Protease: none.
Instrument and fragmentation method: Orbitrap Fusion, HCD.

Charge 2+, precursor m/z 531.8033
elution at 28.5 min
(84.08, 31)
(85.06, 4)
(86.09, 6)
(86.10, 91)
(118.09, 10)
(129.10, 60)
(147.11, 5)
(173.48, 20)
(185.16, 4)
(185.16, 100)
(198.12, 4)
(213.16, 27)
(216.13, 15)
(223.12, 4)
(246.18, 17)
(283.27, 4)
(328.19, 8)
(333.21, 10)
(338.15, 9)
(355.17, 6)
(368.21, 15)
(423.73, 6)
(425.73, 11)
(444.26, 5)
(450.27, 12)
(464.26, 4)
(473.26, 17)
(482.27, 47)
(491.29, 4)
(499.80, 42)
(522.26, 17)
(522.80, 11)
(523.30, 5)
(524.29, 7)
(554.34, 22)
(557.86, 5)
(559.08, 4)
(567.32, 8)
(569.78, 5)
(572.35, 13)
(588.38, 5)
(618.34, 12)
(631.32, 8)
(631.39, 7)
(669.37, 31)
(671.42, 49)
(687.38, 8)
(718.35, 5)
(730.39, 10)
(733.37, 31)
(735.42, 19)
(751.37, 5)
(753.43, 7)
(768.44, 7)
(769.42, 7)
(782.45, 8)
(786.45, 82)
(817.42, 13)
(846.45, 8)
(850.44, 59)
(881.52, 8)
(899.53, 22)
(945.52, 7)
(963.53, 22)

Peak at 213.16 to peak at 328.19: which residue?
Observed 115.03, residue mass 115.03, matched to aspartate (D).

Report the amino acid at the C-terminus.
That is valine (V).

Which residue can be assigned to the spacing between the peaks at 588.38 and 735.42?
Subtraction gives 147.04, which matches the residue mass of methionine (M) with oxidation (147.04).

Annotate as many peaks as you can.
118.09 [y1+ +V]; 246.18 [y2+ +K]; 333.21 [y3+ +S]; 588.38 [y5+ +RV]; 735.42 [y6+ +M[+15.9949]]; 368.21 [y6++]; 850.44 [y7+ +D]; 425.73 [y7++]; 963.53 [y8+ +L]; 482.27 [y8++]; 213.16 [b2+ +VL]; 328.19 [b3+ +D]; 631.32 [b5+ +M[+15.9949]R]; 730.39 [b6+ +V]; 817.42 [b7+ +S]; 945.52 [b8+ +K]; 473.26 [b8++]; 671.42 [y6-CH4SO+]; 786.45 [y7-CH4SO+]; 899.53 [y8-CH4SO+]; 450.27 [y8-CH4SO++]; 567.32 [b5-CH4SO+]; 753.43 [b7-CH4SO+]; 881.52 [b8-CH4SO+]; 464.26 [b8-H2O++]; 185.16 [a2+]; 499.80 [precursor-CH4SO++]; 522.80 [precursor-H2O++]; 198.12 [int(SK-H2O)]; 216.13 [int(SK)]; 84.08 [immonium K-NH3]; 86.10 [immonium L/I]

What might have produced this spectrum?
VLDM[+15.9949]RVSKV
Match confidence: 99%
Alternative assignments: none found